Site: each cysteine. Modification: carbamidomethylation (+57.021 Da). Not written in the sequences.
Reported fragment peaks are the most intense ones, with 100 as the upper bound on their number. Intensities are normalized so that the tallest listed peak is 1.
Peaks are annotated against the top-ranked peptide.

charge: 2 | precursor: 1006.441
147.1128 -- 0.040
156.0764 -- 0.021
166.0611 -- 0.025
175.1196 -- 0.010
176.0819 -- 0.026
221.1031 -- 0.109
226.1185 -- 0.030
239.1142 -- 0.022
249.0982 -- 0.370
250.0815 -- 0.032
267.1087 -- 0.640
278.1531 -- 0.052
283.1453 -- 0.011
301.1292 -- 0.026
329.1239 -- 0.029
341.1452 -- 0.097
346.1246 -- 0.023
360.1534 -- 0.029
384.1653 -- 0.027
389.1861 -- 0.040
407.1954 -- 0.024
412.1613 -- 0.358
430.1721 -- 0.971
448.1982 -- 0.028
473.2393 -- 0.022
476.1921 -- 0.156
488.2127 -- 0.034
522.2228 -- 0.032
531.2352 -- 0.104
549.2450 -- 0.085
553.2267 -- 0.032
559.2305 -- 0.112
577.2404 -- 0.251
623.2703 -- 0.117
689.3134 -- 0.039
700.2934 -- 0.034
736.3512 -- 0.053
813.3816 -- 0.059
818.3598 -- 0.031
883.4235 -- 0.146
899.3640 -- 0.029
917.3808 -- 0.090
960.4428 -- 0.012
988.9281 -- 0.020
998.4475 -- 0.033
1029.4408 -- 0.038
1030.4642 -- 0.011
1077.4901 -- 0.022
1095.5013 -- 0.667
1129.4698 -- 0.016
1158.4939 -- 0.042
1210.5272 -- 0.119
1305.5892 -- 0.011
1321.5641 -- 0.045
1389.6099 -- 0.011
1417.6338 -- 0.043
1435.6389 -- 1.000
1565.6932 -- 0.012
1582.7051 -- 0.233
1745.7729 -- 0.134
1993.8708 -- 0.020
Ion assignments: 147.1128: y1, 226.1185: int PQ, 239.1142: a2, 249.0982: b2-H2O, 267.1087: b2, 278.1531: y2, 301.1292: int HY, 341.1452: int PQD, 346.1246: int TDE, 360.1534: int PDF, 389.1861: y3-H2O, 407.1954: y3, 412.1613: b3-H2O, 430.1721: b3, 448.1982: int HYF, 473.2393: int PDFI, 488.2127: int FPQD, 522.2228: y4, 549.2450: a4, 553.2267: int PQDPD, 559.2305: b4-H2O, 577.2404: b4, 623.2703: y5, 689.3134: int PDFITD, 700.2934: int PQDPDF, 736.3512: y6, 883.4235: y7, 899.3640: b7-H2O, 917.3808: b7, 998.4475: y8, 1077.4901: y9-H2O, 1095.5013: y9, 1210.5272: y10, 1321.5641: y11-NH3, 1389.6099: b11, 1417.6338: y12-H2O, 1435.6389: y12, 1565.6932: y13-NH3, 1582.7051: y13, 1745.7729: y14
Assignment: EHYFPQDPDFITDEMK
Confidence: almost certain
Modifications: none
Formula: C91H126N20O30S
Theoretical neutral mass: 2010.8669 Da
Matched intensity: 88%
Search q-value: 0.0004
Observed mass: 2010.867 Da

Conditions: The sample was taken from Nematostella vectensis. Protease for the digest: trypsin. Data acquired on Q Exactive. Fragments with a clear isotope pattern were recalculated as singly charged ions.